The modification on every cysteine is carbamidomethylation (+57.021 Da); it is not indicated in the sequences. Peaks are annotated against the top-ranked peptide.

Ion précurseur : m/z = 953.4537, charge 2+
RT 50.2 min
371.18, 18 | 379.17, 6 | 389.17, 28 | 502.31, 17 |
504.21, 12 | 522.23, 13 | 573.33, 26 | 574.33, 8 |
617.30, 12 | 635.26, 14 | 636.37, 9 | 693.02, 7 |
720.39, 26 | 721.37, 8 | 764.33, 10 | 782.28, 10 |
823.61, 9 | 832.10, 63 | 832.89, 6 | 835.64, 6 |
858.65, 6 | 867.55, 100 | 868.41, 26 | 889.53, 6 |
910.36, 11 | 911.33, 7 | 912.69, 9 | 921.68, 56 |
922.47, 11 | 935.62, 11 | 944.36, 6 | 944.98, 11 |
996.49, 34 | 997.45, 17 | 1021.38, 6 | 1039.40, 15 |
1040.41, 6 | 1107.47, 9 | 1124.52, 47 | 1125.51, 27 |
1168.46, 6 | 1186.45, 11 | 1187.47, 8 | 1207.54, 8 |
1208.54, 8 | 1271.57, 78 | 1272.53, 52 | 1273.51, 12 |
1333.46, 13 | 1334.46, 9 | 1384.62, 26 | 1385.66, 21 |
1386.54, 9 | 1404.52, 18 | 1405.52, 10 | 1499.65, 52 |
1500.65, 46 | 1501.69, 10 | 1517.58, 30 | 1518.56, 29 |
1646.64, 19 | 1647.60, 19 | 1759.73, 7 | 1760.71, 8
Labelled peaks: y4 = 502.31; y5 +A = 573.33; y6 +M(+15.99) = 720.39; y8 +EF = 996.49; y9 +Q = 1124.52; y10 +M(+15.99) = 1271.57; y11 +I = 1384.62; y11^2+ = 693.02; y12 +D = 1499.65; y13^2+ +Y = 832.10; b5 = 522.23; b6 +I = 635.26; b7 +M(+15.99) = 782.28; b8 +Q = 910.36; b9 +E = 1039.40; b10 +F = 1186.45; b11 +M(+15.99) = 1333.46; b12 +A = 1404.52; b13 +L = 1517.58; b14 +E = 1646.64; b15 +L = 1759.73; y3-H2O = 371.18; y9-NH3 = 1107.47; b5-H2O = 504.21; b6-H2O = 617.30; b7-H2O = 764.33; b9-H2O = 1021.38; b10-H2O = 1168.46; a4 = 379.17; y3 or b4-H2O = 389.17; y7 or y14^2+ = 867.55; parent-H2O^2+ = 944.36; y5 isotope = 574.33; y6 isotope = 721.37; b8 isotope = 911.33; y8 isotope = 997.45; b9 isotope = 1040.41; y9 isotope = 1125.51; b10 isotope = 1187.47; y10 isotope = 1272.53; b11 isotope = 1334.46; y11 isotope = 1385.66; b12 isotope = 1405.52; y12 isotope = 1500.65; b13 isotope = 1518.56; b14 isotope = 1647.60; b15 isotope = 1760.71
Shortlist:
- TAAYDIM(+15.99)QEFM(+15.99)ALELK, probability 99%
Calculated mass: 1904.8900 Da | Precursor mass error: +1.5 ppm | Matched intensity: 83% | Measured neutral mass: 1904.893 Da

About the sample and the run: Sample conditions: run type: standard; material: synthetic tryptic peptide pool. For these measurements the instrument was Orbitrap Fusion ETD and fragmentation was done by CID. MS2 resolution: low (0.5 m/z tolerance). The peptides are synthetic standards.